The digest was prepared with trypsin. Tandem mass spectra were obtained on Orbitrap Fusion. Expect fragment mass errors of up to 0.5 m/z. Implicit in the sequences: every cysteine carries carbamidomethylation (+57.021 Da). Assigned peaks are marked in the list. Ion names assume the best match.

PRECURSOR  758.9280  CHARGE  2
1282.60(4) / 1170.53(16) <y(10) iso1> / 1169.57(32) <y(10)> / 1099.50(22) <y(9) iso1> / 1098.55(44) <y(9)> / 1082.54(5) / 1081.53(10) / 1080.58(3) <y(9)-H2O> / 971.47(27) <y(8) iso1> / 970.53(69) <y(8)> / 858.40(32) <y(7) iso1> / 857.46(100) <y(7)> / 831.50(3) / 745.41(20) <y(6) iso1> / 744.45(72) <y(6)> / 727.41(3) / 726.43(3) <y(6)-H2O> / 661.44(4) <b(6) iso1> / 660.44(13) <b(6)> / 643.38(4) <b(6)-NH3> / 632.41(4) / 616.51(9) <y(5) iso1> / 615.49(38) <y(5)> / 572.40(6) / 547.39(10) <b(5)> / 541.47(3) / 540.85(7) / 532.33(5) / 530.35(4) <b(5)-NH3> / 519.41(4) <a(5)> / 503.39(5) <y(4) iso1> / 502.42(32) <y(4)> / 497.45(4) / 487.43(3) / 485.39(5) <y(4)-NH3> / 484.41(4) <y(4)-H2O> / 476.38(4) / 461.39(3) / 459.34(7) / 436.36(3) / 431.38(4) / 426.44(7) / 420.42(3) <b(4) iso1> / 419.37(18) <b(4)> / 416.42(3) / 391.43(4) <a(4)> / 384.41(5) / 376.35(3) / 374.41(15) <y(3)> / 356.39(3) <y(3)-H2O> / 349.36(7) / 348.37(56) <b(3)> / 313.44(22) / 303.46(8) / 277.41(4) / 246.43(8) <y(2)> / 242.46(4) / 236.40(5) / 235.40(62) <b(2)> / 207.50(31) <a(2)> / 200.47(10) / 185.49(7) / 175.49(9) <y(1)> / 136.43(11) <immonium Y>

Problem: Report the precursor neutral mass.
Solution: 1515.841 Da [(m/z − 1.00728) × 2].

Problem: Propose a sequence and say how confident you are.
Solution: AYLAQLIEIQQAR
Chance of being right: 99%
Competing matches: none

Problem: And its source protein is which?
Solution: Integrator complex subunit 1 (IntS1, Q9W1C5, Drosophila melanogaster), residues 1216 to 1228.

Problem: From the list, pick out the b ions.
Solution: b2, b3, b4, b5 and b6.

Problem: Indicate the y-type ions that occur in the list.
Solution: y1, y2, y3, y4, y5, y6, y7, y8, y9 and y10.